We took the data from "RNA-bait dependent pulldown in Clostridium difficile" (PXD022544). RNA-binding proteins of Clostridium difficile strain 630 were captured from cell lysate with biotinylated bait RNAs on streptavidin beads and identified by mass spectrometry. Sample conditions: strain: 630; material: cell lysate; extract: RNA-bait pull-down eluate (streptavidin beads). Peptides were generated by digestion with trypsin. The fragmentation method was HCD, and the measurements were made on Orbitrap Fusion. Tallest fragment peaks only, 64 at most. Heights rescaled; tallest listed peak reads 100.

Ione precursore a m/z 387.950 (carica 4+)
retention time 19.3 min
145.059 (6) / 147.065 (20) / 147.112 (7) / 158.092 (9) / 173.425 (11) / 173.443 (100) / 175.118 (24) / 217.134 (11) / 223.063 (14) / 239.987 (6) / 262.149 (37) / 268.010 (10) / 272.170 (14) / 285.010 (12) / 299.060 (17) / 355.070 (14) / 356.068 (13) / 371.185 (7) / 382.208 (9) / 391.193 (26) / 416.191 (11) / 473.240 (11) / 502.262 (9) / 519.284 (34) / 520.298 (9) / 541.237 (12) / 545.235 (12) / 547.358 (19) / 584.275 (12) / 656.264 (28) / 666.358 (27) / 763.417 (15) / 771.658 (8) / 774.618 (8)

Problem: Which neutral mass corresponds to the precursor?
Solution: 1547.771 Da, from (m/z − 1.00728) × 4.

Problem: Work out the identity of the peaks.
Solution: 175.12 y1, 262.15 y2, 391.19 y3, 519.28 y4, 666.36 y5, 763.42 y6, 382.21 y6(2+), 158.09 y1-NH3, 502.26 y4-NH3, 416.19 internal SGRD

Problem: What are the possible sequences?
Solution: LQESGRDPFKESR (99%)